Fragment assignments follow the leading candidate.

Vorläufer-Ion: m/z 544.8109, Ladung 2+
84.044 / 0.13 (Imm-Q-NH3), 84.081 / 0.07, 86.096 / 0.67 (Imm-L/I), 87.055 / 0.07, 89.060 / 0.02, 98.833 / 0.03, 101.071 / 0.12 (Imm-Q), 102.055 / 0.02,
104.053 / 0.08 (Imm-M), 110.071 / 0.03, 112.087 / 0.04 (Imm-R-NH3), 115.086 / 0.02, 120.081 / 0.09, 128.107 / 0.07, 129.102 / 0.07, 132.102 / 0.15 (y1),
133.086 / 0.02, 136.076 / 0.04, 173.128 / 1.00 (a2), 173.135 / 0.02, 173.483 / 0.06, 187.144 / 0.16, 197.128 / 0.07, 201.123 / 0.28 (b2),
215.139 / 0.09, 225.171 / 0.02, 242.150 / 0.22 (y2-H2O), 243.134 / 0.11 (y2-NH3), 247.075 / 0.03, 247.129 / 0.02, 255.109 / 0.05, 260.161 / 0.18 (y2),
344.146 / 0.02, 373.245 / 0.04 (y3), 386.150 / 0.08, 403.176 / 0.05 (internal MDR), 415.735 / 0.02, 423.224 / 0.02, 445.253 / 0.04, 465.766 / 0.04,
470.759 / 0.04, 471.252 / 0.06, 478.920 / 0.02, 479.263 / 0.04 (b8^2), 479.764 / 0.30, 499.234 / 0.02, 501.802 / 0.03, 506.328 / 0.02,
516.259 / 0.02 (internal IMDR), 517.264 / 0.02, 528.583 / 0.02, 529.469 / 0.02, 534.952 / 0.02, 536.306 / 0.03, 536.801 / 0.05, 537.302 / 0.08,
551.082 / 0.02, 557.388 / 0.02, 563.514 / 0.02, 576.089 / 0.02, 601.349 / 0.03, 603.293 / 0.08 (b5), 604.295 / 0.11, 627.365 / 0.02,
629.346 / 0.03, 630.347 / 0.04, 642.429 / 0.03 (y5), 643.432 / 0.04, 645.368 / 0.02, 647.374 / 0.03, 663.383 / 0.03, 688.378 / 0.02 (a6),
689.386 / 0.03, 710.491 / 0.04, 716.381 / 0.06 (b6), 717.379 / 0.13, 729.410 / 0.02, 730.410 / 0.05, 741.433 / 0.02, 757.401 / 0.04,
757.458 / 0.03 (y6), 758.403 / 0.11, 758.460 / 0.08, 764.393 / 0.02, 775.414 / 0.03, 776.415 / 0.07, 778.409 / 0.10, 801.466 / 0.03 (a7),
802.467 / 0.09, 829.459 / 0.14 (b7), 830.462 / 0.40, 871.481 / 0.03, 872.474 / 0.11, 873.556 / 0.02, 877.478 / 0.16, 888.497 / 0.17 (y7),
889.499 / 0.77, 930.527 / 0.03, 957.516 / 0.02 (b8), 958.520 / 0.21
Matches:
1. SIMDRILQI (99%)
PTMs: none | Elemental formula: C47H85N13O14S | Explained intensity: 43% | Protein: Tubulin-specific chaperone D (TBCD, Q9BTW9) | Observed mass: 1087.607 Da | Residues whose order the peaks leave open: S1-I2

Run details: Material from Homo sapiens was analysed. Experimental condition: run type: fraction series; strain: SK-N-MC expressing HLA-A*02:01; material: cells; health: Ewing sarcoma; treatment: interferon gamma; dose: 100 IU/mL; time: 24 h; extract: HLA class I peptides (bb7.2 immunoprecipitation); fraction: 6. No protease was added before measurement. The spectra come from Orbitrap Fusion, and fragmentation was by HCD.